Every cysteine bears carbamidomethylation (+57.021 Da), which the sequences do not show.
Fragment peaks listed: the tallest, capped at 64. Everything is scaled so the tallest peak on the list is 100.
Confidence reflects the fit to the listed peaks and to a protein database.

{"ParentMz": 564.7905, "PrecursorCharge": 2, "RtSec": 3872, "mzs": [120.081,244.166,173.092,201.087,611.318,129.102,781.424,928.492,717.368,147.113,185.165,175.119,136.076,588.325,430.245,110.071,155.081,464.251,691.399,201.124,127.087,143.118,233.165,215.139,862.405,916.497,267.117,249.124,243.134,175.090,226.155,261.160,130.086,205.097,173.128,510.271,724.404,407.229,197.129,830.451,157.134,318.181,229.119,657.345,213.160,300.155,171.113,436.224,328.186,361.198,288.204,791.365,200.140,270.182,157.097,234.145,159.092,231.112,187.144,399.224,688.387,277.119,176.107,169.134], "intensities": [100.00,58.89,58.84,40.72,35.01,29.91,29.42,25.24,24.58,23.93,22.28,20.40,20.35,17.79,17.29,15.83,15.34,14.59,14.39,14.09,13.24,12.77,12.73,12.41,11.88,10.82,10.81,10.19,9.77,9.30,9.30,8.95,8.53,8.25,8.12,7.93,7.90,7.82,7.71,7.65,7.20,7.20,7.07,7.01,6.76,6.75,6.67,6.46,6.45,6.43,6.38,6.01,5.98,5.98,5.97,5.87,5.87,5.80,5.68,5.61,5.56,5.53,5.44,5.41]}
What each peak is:
- 147.113: y(1)
- 244.166: y(2)
- 407.229: y(3)
- 464.251: y(4)
- 611.318: y(5)
- 724.404: y(6)
- 781.424: y(7)
- 928.492: y(8)
- 201.087: b(2)
- 129.102: y(1)-H2O
- 130.086: y(1)-NH3
- 226.155: y(2)-H2O
- 173.092: a(2)
- 143.118: int. GI-CO
- 171.113: int. GI
- 205.097: int. FG
- 233.165: int. IF-CO
- 249.124: int. EF-CO
- 261.160: int. IF
- 277.119: int. EF
- 318.181: int. FGI
- 120.081: imm. F
- 136.076: imm. Y
What it could be:
- AEFGIFGYPK, 0.99
Modifications: none | Formula: C56H77N11O14 | Mass error: +1.2 ppm | Intensity explained: 57%

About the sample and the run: Protein digestion was performed with trypsin. The fragmentation method was HCD, and the measurements were made on Orbitrap Exploris 480.